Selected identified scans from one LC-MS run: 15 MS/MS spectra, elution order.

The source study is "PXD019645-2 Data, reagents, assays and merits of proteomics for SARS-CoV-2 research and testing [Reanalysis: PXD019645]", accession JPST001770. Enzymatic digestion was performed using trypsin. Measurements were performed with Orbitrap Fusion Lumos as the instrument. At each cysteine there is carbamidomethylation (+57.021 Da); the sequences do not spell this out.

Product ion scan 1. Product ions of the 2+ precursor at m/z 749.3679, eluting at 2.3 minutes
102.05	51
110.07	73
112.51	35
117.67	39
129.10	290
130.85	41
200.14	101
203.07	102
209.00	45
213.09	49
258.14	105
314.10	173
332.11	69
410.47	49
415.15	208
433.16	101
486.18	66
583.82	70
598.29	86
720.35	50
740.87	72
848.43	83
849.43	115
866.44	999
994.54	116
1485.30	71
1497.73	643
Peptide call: DSETAKPSVNGHQK
Reliability: probable
Chemical formula: C61H100N20O24
Matched intensity: 83%
Identified fragments:
102.05	51	imm. E
110.07	73	imm. H
112.51	35	?
117.67	39	?
129.10	290	y1-18
130.85	41	?
200.14	101	int AK
203.07	102	b2
209.00	45	?
213.09	49	?
258.14	105	y2-17
314.10	173	b3-18
332.11	69	b3
410.47	49	?
415.15	208	b4-18
433.16	101	b4
486.18	66	b5-18
583.82	70	y11^2
598.29	86	?
720.35	50	?
740.87	72	?
848.43	83	y8-18
849.43	115	?
866.44	999	y8
994.54	116	y9
1485.30	71	?
1497.73	643	precursor

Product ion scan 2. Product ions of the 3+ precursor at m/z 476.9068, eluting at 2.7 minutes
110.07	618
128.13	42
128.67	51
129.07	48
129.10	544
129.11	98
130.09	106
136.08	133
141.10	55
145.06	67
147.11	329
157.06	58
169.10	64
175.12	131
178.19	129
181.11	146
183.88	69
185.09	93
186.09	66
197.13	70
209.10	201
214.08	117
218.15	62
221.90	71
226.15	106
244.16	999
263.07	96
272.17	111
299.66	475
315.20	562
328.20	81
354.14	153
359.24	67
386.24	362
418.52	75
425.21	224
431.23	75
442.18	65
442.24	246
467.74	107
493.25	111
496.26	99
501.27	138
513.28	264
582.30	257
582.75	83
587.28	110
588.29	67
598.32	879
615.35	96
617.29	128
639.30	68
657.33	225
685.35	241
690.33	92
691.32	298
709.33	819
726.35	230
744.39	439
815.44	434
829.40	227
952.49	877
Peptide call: KGAANASGSSPDAPAK
Reliability: secure
Chemical formula: C58H97N19O23
Matched intensity: 42%
Identified fragments:
110.07	618	?
128.13	42	?
128.67	51	?
129.07	48	?
129.10	544	y1-18
129.11	98	?
130.09	106	y1-17
136.08	133	?
141.10	55	?
145.06	67	?
147.11	329	y1
157.06	58	?
169.10	64	b2-17
175.12	131	?
178.19	129	?
181.11	146	?
183.88	69	?
185.09	93	?
186.09	66	?
197.13	70	?
209.10	201	?
214.08	117	?
218.15	62	y2
221.90	71	?
226.15	106	?
244.16	999	?
263.07	96	?
272.17	111	?
299.66	475	y6^2
315.20	562	y3
328.20	81	b4
354.14	153	?
359.24	67	?
386.24	362	y4
418.52	75	?
425.21	224	b5-17
431.23	75	?
442.18	65	?
442.24	246	b5
467.74	107	?
493.25	111	?
496.26	99	b6-17
501.27	138	y5
513.28	264	b6
582.30	257	b7-18
582.75	83	?
587.28	110	?
588.29	67	?
598.32	879	y6
615.35	96	?
617.29	128	?
639.30	68	?
657.33	225	b8
685.35	241	y7
690.33	92	?
691.32	298	?
709.33	819	?
726.35	230	b9-18
744.39	439	?
815.44	434	?
829.40	227	y9
952.49	877	?

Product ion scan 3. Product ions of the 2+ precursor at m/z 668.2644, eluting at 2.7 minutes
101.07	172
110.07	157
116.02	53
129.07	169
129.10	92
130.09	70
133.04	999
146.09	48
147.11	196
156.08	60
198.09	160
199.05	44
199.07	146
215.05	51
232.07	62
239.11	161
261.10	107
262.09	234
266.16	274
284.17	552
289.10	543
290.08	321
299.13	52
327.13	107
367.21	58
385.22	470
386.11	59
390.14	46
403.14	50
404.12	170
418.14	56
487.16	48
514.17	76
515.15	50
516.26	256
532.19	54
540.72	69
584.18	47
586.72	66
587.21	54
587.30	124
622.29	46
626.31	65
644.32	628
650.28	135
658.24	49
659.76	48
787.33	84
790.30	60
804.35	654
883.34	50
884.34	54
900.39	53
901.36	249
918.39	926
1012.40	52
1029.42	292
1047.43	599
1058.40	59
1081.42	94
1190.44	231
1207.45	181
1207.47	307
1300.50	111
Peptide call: GACENCGAMTHK
Reliability: secure
Chemical formula: C50H82N18O19S3
Matched intensity: 84%
Identified fragments:
101.07	172	a2
110.07	157	imm. H
116.02	53	?
129.07	169	b2
129.10	92	y1-18
130.09	70	y1-17
133.04	999	imm. C(cam)
146.09	48	?
147.11	196	y1
156.08	60	?
198.09	160	?
199.05	44	?
199.07	146	?
215.05	51	?
232.07	62	int AC
239.11	161	int TH
261.10	107	a3
262.09	234	int CE-28
266.16	274	y2-18
284.17	552	y2
289.10	543	b3
290.08	321	int CE
299.13	52	?
327.13	107	?
367.21	58	y3-18
385.22	470	y3
386.11	59	int CEN-18
390.14	46	a4
403.14	50	int NCGA
404.12	170	int CEN
418.14	56	b4
487.16	48	?
514.17	76	b5-18
515.15	50	b5-17
516.26	256	y4
532.19	54	b5
540.72	69	?
584.18	47	?
586.72	66	?
587.21	54	?
587.30	124	y5
622.29	46	?
626.31	65	y6-18
644.32	628	y6
650.28	135	?
658.24	49	?
659.76	48	precursor-17^2
787.33	84	y7-17
790.30	60	?
804.35	654	y7
883.34	50	?
884.34	54	?
900.39	53	y8-18
901.36	249	y8-17
918.39	926	y8
1012.40	52	?
1029.42	292	y9-18
1047.43	599	y9
1058.40	59	?
1081.42	94	?
1190.44	231	y10-17
1207.45	181	?
1207.47	307	y10
1300.50	111	?

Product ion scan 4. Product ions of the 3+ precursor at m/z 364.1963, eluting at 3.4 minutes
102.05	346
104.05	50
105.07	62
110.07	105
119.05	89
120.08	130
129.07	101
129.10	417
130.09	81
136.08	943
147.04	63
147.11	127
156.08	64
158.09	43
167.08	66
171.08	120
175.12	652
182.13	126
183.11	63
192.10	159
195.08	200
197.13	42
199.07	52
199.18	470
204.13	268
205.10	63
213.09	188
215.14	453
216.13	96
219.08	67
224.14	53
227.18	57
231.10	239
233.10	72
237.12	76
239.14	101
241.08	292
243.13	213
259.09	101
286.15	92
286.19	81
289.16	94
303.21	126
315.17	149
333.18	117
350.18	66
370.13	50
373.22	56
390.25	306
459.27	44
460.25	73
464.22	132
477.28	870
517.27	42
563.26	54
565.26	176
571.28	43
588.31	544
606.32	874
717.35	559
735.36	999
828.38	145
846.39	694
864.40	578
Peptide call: LLEEESSKR
Reliability: secure
Chemical formula: C45H79N13O18
Matched intensity: 64%
Identified fragments:
102.05	346	imm. E
104.05	50	?
105.07	62	?
110.07	105	?
119.05	89	?
120.08	130	?
129.07	101	?
129.10	417	?
130.09	81	?
136.08	943	?
147.04	63	?
147.11	127	?
156.08	64	?
158.09	43	y1-17
167.08	66	?
171.08	120	?
175.12	652	y1
182.13	126	?
183.11	63	?
192.10	159	?
195.08	200	?
197.13	42	?
199.07	52	?
199.18	470	a2
204.13	268	?
205.10	63	?
213.09	188	?
215.14	453	int LE-28
216.13	96	int SK
219.08	67	?
224.14	53	?
227.18	57	b2
231.10	239	int EE-28
233.10	72	?
237.12	76	?
239.14	101	y4^2
241.08	292	int EE-18
243.13	213	int LE
259.09	101	int EE
286.15	92	?
286.19	81	y2-17
289.16	94	?
303.21	126	y2
315.17	149	?
333.18	117	?
350.18	66	?
370.13	50	?
373.22	56	y3-17
390.25	306	y3
459.27	44	y4-18
460.25	73	y4-17
464.22	132	?
477.28	870	y4
517.27	42	?
563.26	54	?
565.26	176	?
571.28	43	?
588.31	544	y5-18
606.32	874	y5
717.35	559	y6-18
735.36	999	y6
828.38	145	?
846.39	694	y7-18
864.40	578	y7

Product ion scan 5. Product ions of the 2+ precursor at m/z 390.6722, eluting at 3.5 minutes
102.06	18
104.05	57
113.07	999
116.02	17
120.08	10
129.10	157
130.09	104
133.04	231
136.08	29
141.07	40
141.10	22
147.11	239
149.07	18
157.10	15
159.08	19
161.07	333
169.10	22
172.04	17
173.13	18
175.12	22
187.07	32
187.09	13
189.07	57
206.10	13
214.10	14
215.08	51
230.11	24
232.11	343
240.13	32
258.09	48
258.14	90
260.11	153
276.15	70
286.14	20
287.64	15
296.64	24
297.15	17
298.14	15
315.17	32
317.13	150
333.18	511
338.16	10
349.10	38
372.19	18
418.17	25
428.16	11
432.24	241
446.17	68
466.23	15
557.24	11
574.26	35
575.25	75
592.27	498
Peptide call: GMCVGEK
Reliability: secure
Chemical formula: C30H53N9O11S2
Matched intensity: 70%
Identified fragments:
102.06	18	imm. E
104.05	57	imm. M
113.07	999	?
116.02	17	?
120.08	10	?
129.10	157	y1-18
130.09	104	y1-17
133.04	231	imm. C(cam)
136.08	29	?
141.07	40	?
141.10	22	?
147.11	239	y1
149.07	18	?
157.10	15	int VG
159.08	19	int GE-28
161.07	333	a2
169.10	22	?
172.04	17	?
173.13	18	?
175.12	22	?
187.07	32	int GE
187.09	13	?
189.07	57	b2
206.10	13	?
214.10	14	?
215.08	51	?
230.11	24	?
232.11	343	int CV-28
240.13	32	?
258.09	48	?
258.14	90	y2-18
260.11	153	int CV
276.15	70	y2
286.14	20	int VGE
287.64	15	y5-18^2
296.64	24	y5^2
297.15	17	?
298.14	15	?
315.17	32	y3-18
317.13	150	int CVG
333.18	511	y3
338.16	10	?
349.10	38	b3
372.19	18	?
418.17	25	?
428.16	11	?
432.24	241	y4
446.17	68	int CVGE
466.23	15	?
557.24	11	?
574.26	35	y5-18
575.25	75	y5-17
592.27	498	y5

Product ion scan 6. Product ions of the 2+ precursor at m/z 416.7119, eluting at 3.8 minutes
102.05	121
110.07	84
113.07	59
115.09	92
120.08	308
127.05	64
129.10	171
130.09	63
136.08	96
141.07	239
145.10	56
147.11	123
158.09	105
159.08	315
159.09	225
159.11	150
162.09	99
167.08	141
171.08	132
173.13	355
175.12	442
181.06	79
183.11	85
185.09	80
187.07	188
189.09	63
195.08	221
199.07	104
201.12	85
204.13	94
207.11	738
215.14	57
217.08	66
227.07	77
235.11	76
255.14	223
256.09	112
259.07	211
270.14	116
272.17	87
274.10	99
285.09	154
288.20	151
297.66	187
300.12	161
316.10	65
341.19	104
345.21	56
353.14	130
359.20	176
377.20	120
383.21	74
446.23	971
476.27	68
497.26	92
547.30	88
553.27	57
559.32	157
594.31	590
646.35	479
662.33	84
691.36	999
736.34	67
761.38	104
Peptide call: ADSLSSPR
Reliability: secure
Chemical formula: C33H57N11O14
Matched intensity: 30%
Identified fragments:
102.05	121	?
110.07	84	?
113.07	59	?
115.09	92	?
120.08	308	?
127.05	64	?
129.10	171	?
130.09	63	?
136.08	96	?
141.07	239	?
145.10	56	?
147.11	123	?
158.09	105	y1-17
159.08	315	a2
159.09	225	?
159.11	150	?
162.09	99	?
167.08	141	?
171.08	132	?
173.13	355	?
175.12	442	y1
181.06	79	?
183.11	85	?
185.09	80	?
187.07	188	b2
189.09	63	?
195.08	221	?
199.07	104	?
201.12	85	?
204.13	94	?
207.11	738	?
215.14	57	?
217.08	66	?
227.07	77	?
235.11	76	?
255.14	223	y2-17
256.09	112	b3-18
259.07	211	?
270.14	116	?
272.17	87	y2
274.10	99	b3
285.09	154	?
288.20	151	?
297.66	187	?
300.12	161	?
316.10	65	?
341.19	104	?
345.21	56	?
353.14	130	?
359.20	176	y3
377.20	120	?
383.21	74	?
446.23	971	y4
476.27	68	?
497.26	92	?
547.30	88	?
553.27	57	?
559.32	157	y5
594.31	590	?
646.35	479	y6
662.33	84	?
691.36	999	?
736.34	67	?
761.38	104	y7

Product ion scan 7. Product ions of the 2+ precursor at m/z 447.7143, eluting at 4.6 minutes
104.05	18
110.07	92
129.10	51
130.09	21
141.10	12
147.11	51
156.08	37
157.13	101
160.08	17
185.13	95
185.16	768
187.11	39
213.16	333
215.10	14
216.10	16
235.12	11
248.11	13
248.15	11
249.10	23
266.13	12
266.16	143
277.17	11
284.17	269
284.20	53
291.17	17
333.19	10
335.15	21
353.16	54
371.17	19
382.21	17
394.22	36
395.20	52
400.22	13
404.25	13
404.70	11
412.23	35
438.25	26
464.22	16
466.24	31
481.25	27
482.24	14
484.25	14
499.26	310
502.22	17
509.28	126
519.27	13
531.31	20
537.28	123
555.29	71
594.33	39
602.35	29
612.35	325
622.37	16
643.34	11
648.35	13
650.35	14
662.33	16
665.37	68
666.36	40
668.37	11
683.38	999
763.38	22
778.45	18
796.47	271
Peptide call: MTEELSGK
Reliability: probable
Chemical formula: C36H63N9O15S
Matched intensity: 5%
Identified fragments:
104.05	18	imm. M
110.07	92	?
129.10	51	y1-18
130.09	21	y1-17
141.10	12	?
147.11	51	y1
156.08	37	?
157.13	101	?
160.08	17	?
185.13	95	?
185.16	768	?
187.11	39	y2-17
213.16	333	?
215.10	14	?
216.10	16	?
235.12	11	?
248.11	13	?
248.15	11	?
249.10	23	?
266.13	12	?
266.16	143	?
277.17	11	?
284.17	269	?
284.20	53	?
291.17	17	y3
333.19	10	?
335.15	21	?
353.16	54	?
371.17	19	?
382.21	17	?
394.22	36	?
395.20	52	?
400.22	13	?
404.25	13	y4
404.70	11	?
412.23	35	?
438.25	26	?
464.22	16	?
466.24	31	?
481.25	27	?
482.24	14	?
484.25	14	?
499.26	310	?
502.22	17	?
509.28	126	?
519.27	13	?
531.31	20	?
537.28	123	?
555.29	71	?
594.33	39	?
602.35	29	?
612.35	325	?
622.37	16	?
643.34	11	?
648.35	13	?
650.35	14	?
662.33	16	y6
665.37	68	?
666.36	40	?
668.37	11	?
683.38	999	?
763.38	22	y7
778.45	18	?
796.47	271	?

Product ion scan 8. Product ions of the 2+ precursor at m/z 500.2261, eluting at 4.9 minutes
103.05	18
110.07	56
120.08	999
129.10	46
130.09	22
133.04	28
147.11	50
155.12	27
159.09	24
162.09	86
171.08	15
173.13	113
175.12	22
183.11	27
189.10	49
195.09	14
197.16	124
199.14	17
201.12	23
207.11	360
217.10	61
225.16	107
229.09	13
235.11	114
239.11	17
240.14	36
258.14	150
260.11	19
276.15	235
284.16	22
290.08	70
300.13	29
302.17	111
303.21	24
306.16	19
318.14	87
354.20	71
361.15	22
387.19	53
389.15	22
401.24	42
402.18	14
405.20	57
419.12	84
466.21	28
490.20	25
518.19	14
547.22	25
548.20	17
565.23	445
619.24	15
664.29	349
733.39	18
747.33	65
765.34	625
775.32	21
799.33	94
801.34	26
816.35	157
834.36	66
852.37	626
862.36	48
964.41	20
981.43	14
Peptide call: FSTVCEEK
Reliability: secure
Chemical formula: C42H66N10O16S
Matched intensity: 78%
Identified fragments:
103.05	18	?
110.07	56	?
120.08	999	imm. F
129.10	46	y1-18
130.09	22	y1-17
133.04	28	imm. C(cam)
147.11	50	y1
155.12	27	?
159.09	24	?
162.09	86	?
171.08	15	?
173.13	113	int TV-28
175.12	22	?
183.11	27	int TV-18
189.10	49	?
195.09	14	?
197.16	124	?
199.14	17	?
201.12	23	int TV
207.11	360	a2
217.10	61	b2-18
225.16	107	?
229.09	13	?
235.11	114	b2
239.11	17	?
240.14	36	?
258.14	150	y2-18
260.11	19	int VC
276.15	235	y2
284.16	22	?
290.08	70	int CE
300.13	29	?
302.17	111	?
303.21	24	?
306.16	19	?
318.14	87	b3-18
354.20	71	?
361.15	22	int TVC
387.19	53	y3-18
389.15	22	int VCE
401.24	42	?
402.18	14	?
405.20	57	y3
419.12	84	int CEE
466.21	28	?
490.20	25	int TVCE
518.19	14	int VCEE
547.22	25	y4-18
548.20	17	y4-17
565.23	445	y4
619.24	15	?
664.29	349	y5
733.39	18	?
747.33	65	y6-18
765.34	625	y6
775.32	21	?
799.33	94	?
801.34	26	?
816.35	157	?
834.36	66	y7-18
852.37	626	y7
862.36	48	?
964.41	20	?
981.43	14	?

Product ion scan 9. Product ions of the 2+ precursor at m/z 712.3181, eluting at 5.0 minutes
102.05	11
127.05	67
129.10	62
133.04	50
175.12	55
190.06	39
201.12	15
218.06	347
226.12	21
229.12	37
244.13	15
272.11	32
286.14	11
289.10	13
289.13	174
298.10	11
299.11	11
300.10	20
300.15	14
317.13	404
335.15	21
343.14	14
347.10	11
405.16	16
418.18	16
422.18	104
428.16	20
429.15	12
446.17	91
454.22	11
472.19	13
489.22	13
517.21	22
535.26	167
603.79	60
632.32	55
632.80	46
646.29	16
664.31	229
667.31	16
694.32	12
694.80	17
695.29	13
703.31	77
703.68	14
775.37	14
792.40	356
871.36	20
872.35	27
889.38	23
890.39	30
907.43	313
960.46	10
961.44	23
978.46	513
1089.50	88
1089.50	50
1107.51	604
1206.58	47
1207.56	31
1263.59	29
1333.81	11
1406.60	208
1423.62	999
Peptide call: CGVEADKELSCR
Reliability: secure
Chemical formula: C55H94N18O22S2
Matched intensity: 87%
Identified fragments:
102.05	11	imm. E
127.05	67	?
129.10	62	?
133.04	50	a1
175.12	55	y1
190.06	39	a2
201.12	15	int LS
218.06	347	b2
226.12	21	?
229.12	37	int VE
244.13	15	int DK
272.11	32	?
286.14	11	int GVE
289.10	13	?
289.13	174	a3
298.10	11	?
299.11	11	b3-18
300.10	20	?
300.15	14	int VEA
317.13	404	b3
335.15	21	y2
343.14	14	?
347.10	11	?
405.16	16	y3-17
418.18	16	?
422.18	104	y3
428.16	20	b4-18
429.15	12	?
446.17	91	b4
454.22	11	y7^2
472.19	13	?
489.22	13	?
517.21	22	b5
535.26	167	y4
603.79	60	y10^2
632.32	55	?
632.80	46	?
646.29	16	y5-18
664.31	229	y5
667.31	16	?
694.32	12	?
694.80	17	?
695.29	13	?
703.31	77	precursor-18^2
703.68	14	?
775.37	14	y6-17
792.40	356	y6
871.36	20	b8-18
872.35	27	b8-17
889.38	23	b8
890.39	30	y7-17
907.43	313	y7
960.46	10	y8-18
961.44	23	y8-17
978.46	513	y8
1089.50	88	b10
1089.50	50	?
1107.51	604	y9
1206.58	47	y10
1207.56	31	?
1263.59	29	y11
1333.81	11	?
1406.60	208	?
1423.62	999	precursor

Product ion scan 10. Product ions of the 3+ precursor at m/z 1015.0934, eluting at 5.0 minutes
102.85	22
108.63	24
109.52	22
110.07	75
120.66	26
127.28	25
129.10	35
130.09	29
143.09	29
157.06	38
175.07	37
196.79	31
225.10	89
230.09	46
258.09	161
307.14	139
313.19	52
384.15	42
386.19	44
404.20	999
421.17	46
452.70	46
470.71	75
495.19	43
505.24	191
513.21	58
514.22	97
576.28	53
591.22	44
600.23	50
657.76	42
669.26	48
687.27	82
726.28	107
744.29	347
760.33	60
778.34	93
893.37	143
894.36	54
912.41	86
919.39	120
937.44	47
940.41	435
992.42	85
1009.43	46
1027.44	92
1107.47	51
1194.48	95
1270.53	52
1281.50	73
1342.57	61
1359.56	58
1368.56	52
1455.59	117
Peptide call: HSSNSSSGPVSSSSATQSSSSDVDSDATPCK
Reliability: secure
Chemical formula: C116H187N37O57S
Matched intensity: 88%
Identified fragments:
102.85	22	?
108.63	24	?
109.52	22	?
110.07	75	imm. H
120.66	26	?
127.28	25	?
129.10	35	y1-18
130.09	29	y1-17
143.09	29	?
157.06	38	int SS-18
175.07	37	int SS
196.79	31	?
225.10	89	b2
230.09	46	int PC-28
258.09	161	int PC
307.14	139	y2
313.19	52	?
384.15	42	?
386.19	44	y3-18
404.20	999	y3
421.17	46	b9^2
452.70	46	?
470.71	75	b10^2
495.19	43	b5-18
505.24	191	y4
513.21	58	b5
514.22	97	b11^2
576.28	53	y5
591.22	44	?
600.23	50	b6
657.76	42	?
669.26	48	b7-18
687.27	82	b7
726.28	107	b8-18
744.29	347	b8
760.33	60	y7-18
778.34	93	y7
893.37	143	y8
894.36	54	?
912.41	86	a10
919.39	120	?
937.44	47	?
940.41	435	b10
992.42	85	y9
1009.43	46	precursor-17^3
1027.44	92	b11
1107.47	51	y10
1194.48	95	y11
1270.53	52	b14-18
1281.50	73	y12
1342.57	61	b15-17
1359.56	58	b15
1368.56	52	y13
1455.59	117	y14

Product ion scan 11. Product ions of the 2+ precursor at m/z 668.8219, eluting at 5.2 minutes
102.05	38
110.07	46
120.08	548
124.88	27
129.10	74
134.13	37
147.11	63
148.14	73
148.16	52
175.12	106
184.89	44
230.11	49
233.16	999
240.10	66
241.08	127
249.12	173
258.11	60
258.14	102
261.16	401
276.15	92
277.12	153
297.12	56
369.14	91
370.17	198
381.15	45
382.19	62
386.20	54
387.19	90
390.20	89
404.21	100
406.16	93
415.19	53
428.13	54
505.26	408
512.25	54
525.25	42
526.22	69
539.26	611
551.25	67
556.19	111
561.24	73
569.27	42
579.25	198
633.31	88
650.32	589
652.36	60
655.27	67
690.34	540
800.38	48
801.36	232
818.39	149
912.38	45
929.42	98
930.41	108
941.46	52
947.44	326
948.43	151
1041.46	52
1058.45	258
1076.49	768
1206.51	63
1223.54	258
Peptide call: IFEEQGQTQEK
Reliability: secure
Chemical formula: C57H89N15O22
Matched intensity: 67%
Identified fragments:
102.05	38	imm. E
110.07	46	?
120.08	548	imm. F
124.88	27	?
129.10	74	y1-18
134.13	37	?
147.11	63	y1
148.14	73	?
148.16	52	?
175.12	106	?
184.89	44	?
230.11	49	int QT
233.16	999	a2
240.10	66	int EQ-18
241.08	127	?
249.12	173	int FE-28
258.11	60	int EQ
258.14	102	y2-18
261.16	401	b2
276.15	92	y2
277.12	153	int FE
297.12	56	?
369.14	91	?
370.17	198	?
381.15	45	?
382.19	62	?
386.20	54	y3-18
387.19	90	y3-17
390.20	89	b3
404.21	100	y3
406.16	93	int FEE
415.19	53	int QGQT
428.13	54	?
505.26	408	y4
512.25	54	?
525.25	42	?
526.22	69	?
539.26	611	?
551.25	67	?
556.19	111	?
561.24	73	?
569.27	42	?
579.25	198	?
633.31	88	y5
650.32	589	?
652.36	60	?
655.27	67	?
690.34	540	y6
800.38	48	y7-18
801.36	232	y7-17
818.39	149	y7
912.38	45	?
929.42	98	y8-18
930.41	108	y8-17
941.46	52	?
947.44	326	y8
948.43	151	?
1041.46	52	?
1058.45	258	y9-18
1076.49	768	y9
1206.51	63	y10-17
1223.54	258	y10

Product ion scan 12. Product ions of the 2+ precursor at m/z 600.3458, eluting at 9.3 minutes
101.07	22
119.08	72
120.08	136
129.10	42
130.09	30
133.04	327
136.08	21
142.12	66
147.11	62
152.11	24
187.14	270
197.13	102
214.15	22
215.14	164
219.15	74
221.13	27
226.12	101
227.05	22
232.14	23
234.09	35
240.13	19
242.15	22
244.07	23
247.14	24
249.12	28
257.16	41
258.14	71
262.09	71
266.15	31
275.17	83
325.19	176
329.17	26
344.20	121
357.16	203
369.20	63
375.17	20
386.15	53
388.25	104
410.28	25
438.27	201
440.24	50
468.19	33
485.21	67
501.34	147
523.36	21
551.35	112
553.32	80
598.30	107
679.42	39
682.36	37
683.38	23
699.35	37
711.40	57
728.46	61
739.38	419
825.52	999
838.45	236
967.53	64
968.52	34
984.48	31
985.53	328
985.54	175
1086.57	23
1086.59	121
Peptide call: ITCPQVLIQK
Reliability: secure
Chemical formula: C53H94N14O15S
Matched intensity: 62%
Identified fragments:
101.07	22	imm. Q
119.08	72	?
120.08	136	?
129.10	42	y1-18
130.09	30	y1-17
133.04	327	imm. C(cam)
136.08	21	?
142.12	66	?
147.11	62	y1
152.11	24	?
187.14	270	a2
197.13	102	b2-18
214.15	22	int IQ-28
215.14	164	b2
219.15	74	?
221.13	27	?
226.12	101	int PQ
227.05	22	?
232.14	23	?
234.09	35	int TC-28
240.13	19	?
242.15	22	int IQ
244.07	23	int TC-18
247.14	24	?
249.12	28	?
257.16	41	y2-18
258.14	71	y2-17
262.09	71	int TC
266.15	31	?
275.17	83	y2
325.19	176	int PQV
329.17	26	?
344.20	121	?
357.16	203	b3-18
369.20	63	?
375.17	20	b3
386.15	53	int CPQ
388.25	104	y3
410.28	25	?
438.27	201	int PQVL
440.24	50	?
468.19	33	?
485.21	67	?
501.34	147	y4
523.36	21	?
551.35	112	int PQVLI
553.32	80	?
598.30	107	?
679.42	39	?
682.36	37	?
683.38	23	?
699.35	37	b6
711.40	57	?
728.46	61	y6
739.38	419	?
825.52	999	y7
838.45	236	?
967.53	64	?
968.52	34	y8-17
984.48	31	?
985.53	328	?
985.54	175	y8
1086.57	23	?
1086.59	121	y9

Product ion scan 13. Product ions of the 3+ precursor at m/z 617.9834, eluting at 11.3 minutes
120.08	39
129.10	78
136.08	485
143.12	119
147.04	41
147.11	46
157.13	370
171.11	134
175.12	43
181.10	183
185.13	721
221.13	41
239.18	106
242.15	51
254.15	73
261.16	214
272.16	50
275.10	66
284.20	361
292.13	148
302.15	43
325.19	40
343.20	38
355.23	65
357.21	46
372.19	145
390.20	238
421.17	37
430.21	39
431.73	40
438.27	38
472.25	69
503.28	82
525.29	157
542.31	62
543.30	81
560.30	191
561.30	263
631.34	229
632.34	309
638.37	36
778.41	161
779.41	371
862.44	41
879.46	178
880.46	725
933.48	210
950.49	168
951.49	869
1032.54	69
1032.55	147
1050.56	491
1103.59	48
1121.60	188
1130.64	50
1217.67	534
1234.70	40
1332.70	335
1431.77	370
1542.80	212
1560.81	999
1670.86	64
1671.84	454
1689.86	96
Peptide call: YQEVDSFTNLIPNRR
Reliability: secure
Chemical formula: C81H126N24O26
Matched intensity: 34%
Identified fragments:
120.08	39	imm. F
129.10	78	?
136.08	485	imm. Y
143.12	119	?
147.04	41	?
147.11	46	?
157.13	370	?
171.11	134	?
175.12	43	y1
181.10	183	?
185.13	721	?
221.13	41	?
239.18	106	?
242.15	51	?
254.15	73	?
261.16	214	?
272.16	50	?
275.10	66	b2-17
284.20	361	?
292.13	148	b2
302.15	43	?
325.19	40	int IPN
343.20	38	?
355.23	65	?
357.21	46	?
372.19	145	?
390.20	238	?
421.17	37	b3
430.21	39	?
431.73	40	?
438.27	38	int NLIP
472.25	69	?
503.28	82	?
525.29	157	y4-17
542.31	62	y4
543.30	81	?
560.30	191	?
561.30	263	?
631.34	229	?
632.34	309	?
638.37	36	y5-17
778.41	161	?
779.41	371	?
862.44	41	?
879.46	178	?
880.46	725	?
933.48	210	?
950.49	168	?
951.49	869	?
1032.54	69	?
1032.55	147	?
1050.56	491	?
1103.59	48	?
1121.60	188	?
1130.64	50	y9
1217.67	534	y10
1234.70	40	?
1332.70	335	y11
1431.77	370	y12
1542.80	212	y13-18
1560.81	999	y13
1670.86	64	y14-18
1671.84	454	y14-17
1689.86	96	?

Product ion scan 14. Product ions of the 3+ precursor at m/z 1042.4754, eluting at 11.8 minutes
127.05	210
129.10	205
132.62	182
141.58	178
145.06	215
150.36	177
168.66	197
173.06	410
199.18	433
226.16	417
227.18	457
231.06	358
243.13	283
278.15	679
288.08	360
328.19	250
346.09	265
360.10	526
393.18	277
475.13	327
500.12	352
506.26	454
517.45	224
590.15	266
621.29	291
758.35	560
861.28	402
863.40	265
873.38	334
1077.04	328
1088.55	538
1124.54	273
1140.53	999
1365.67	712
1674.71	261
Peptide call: GDDDDEDVIILEENSTPKPAVDHDIDMK
Reliability: probable
Chemical formula: C130H205N33O54S
Matched intensity: 76%
Identified fragments:
127.05	210	?
129.10	205	y1-18
132.62	182	?
141.58	178	?
145.06	215	a2
150.36	177	?
168.66	197	?
173.06	410	b2
199.18	433	int II-28
226.16	417	int PK
227.18	457	int II
231.06	358	int DD
243.13	283	int LE
278.15	679	y2
288.08	360	b3
328.19	250	int DVI
346.09	265	int DDD
360.10	526	int DDE
393.18	277	y3
475.13	327	int DDDE
500.12	352	b5-18
506.26	454	y4
517.45	224	?
590.15	266	?
621.29	291	y5
758.35	560	y6
861.28	402	b8
863.40	265	?
873.38	334	y7
1077.04	328	?
1088.55	538	?
1124.54	273	?
1140.53	999	y10
1365.67	712	y12
1674.71	261	?

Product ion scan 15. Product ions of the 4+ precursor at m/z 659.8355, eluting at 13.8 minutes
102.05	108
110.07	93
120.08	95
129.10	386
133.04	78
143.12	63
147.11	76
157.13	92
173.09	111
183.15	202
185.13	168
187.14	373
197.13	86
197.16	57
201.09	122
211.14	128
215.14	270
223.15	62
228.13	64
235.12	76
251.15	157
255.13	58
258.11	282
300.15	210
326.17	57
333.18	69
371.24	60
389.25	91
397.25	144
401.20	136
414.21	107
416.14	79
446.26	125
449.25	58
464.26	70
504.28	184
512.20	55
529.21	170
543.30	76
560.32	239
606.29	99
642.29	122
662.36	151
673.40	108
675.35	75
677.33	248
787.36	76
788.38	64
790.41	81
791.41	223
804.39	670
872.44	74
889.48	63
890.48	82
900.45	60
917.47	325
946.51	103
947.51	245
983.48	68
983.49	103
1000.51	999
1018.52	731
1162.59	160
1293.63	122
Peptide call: TPHLVNLNEDPLMSECLLYHIK
Reliability: secure
Chemical formula: C117H186N30O35S2
Matched intensity: 38%
Identified fragments:
102.05	108	imm. E
110.07	93	imm. H
120.08	95	?
129.10	386	y1-18
133.04	78	imm. C(cam)
143.12	63	?
147.11	76	y1
157.13	92	?
173.09	111	?
183.15	202	?
185.13	168	?
187.14	373	?
197.13	86	?
197.16	57	?
201.09	122	?
211.14	128	?
215.14	270	?
223.15	62	?
228.13	64	?
235.12	76	?
251.15	157	?
255.13	58	?
258.11	282	?
300.15	210	?
326.17	57	int DPL
333.18	69	?
371.24	60	?
389.25	91	?
397.25	144	y3
401.20	136	?
414.21	107	int LYH
416.14	79	?
446.26	125	?
449.25	58	b4
464.26	70	int HLVN
504.28	184	?
512.20	55	?
529.21	170	?
543.30	76	?
560.32	239	y4
606.29	99	?
642.29	122	?
662.36	151	b6
673.40	108	y5
675.35	75	?
677.33	248	?
787.36	76	?
788.38	64	?
790.41	81	?
791.41	223	?
804.39	670	?
872.44	74	?
889.48	63	b8
890.48	82	?
900.45	60	?
917.47	325	?
946.51	103	y7
947.51	245	?
983.48	68	?
983.49	103	?
1000.51	999	b9-18
1018.52	731	b9
1162.59	160	y9
1293.63	122	y10